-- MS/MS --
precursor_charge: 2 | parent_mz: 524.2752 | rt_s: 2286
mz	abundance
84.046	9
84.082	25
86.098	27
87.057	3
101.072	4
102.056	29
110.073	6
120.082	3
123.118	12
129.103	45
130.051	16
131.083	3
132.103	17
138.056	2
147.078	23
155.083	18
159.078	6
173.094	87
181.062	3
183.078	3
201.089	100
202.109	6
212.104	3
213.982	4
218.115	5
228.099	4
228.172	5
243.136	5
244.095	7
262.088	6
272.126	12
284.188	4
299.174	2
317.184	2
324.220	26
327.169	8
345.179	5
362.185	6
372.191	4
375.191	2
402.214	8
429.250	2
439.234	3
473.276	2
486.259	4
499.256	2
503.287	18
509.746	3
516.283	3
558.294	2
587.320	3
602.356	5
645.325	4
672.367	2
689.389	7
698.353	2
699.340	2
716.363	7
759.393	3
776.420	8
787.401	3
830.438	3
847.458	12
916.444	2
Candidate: AEASSVKNEL (99%)
Mods: none | Monoisotopic mass: 1046.5244 Da | Matched intensity: 62% | Backbone bonds with an ion: 8 of 9
Fragment matches: 201.089 b2, 173.094 a2, 102.056 immonium E, 86.098 immonium L/I, 84.082 immonium K-NH3, 503.287 y4, 132.103 y1, 272.126 b3, 847.458 y8, 84.046 immonium E-H2O, 776.420 y7, 689.389 y6, 244.095 int NE, 159.078 int AS, 602.356 y5, 228.172 int VK, 345.179 int ASSV, 243.136 y2-H2O, 486.259 y4-NH3, 372.191 int KNE, 830.438 y8-NH3, 131.083 int AS-CO, 183.078 b2-H2O, 787.401 b8, 87.057 immonium N, 759.393 y7-NH3, 672.367 y6-NH3, 375.191 y3, 916.444 b9, 429.250 int SVKN

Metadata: The sample derives from Homo sapiens. Experimental condition: strain: HAP1; material: cultured cells; extract: HLA class I immunopeptides (W6/32 immunoprecipitation). Protease digestion: not performed. Recorded with HCD fragmentation (instrument: Q Exactive HF).